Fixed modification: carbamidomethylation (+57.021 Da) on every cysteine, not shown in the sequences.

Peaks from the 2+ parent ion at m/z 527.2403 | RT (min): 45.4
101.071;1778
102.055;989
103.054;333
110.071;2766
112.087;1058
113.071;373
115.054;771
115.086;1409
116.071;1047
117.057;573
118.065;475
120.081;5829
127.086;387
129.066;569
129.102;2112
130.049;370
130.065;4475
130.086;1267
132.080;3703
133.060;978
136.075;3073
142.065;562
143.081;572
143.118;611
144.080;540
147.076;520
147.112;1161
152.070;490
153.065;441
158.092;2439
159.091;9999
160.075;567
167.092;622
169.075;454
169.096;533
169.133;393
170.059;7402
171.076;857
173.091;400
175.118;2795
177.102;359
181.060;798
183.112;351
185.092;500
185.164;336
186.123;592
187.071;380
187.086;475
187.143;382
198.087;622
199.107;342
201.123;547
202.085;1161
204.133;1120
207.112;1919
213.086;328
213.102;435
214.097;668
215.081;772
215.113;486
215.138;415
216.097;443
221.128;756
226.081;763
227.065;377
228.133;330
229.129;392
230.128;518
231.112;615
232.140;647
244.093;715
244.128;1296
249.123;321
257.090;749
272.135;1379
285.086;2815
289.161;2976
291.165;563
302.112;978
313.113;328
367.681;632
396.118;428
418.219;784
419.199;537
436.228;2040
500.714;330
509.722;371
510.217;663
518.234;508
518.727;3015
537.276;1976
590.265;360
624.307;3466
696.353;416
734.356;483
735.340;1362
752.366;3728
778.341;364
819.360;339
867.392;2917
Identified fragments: 175.118 y1 +R, 232.140 y2 +G, 289.161 y3 +G, 436.228 y4 +F, 537.276 y5 +T, 624.307 y6 +S, 752.366 y7 +Q, 867.392 y8 +D, 302.112 b2 +WD, 158.092 y1-NH3, 215.113 y2-NH3, 272.135 y3-NH3, 418.219 y4-H2O, 419.199 y4-NH3, 734.356 y7-H2O, 735.340 y7-NH3, 367.681 y7-H2O++, 518.234 p-H2O++, 518.727 p-NH3++, 198.087 QS-H2O internal, 216.097 QS internal, 221.128 TF-CO internal, 231.112 TF-H2O internal, 244.093 DQ internal, 249.123 TF internal, 101.071 imm. Q, 112.087 imm. R-NH3, 120.081 imm. F, 159.091 imm. W
Call: WDQSTFGGR
Estimated confidence: very strong
Modifications: none | Monoisotopic mass: 1052.4676 Da | Mass error: -1.4 ppm | Cleavages seen: 8 of 8 | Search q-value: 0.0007

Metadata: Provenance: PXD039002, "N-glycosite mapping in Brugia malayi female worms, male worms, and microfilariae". This one is from Brugia malayi. The sample: material: microfilariae; time: microfilariae; treatment: PNGase F deglycosylation in 18O water; extract: total tryptic peptides (no enrichment). For digestion, trypsin was used. Instrument = Q Exactive; fragmentation = HCD.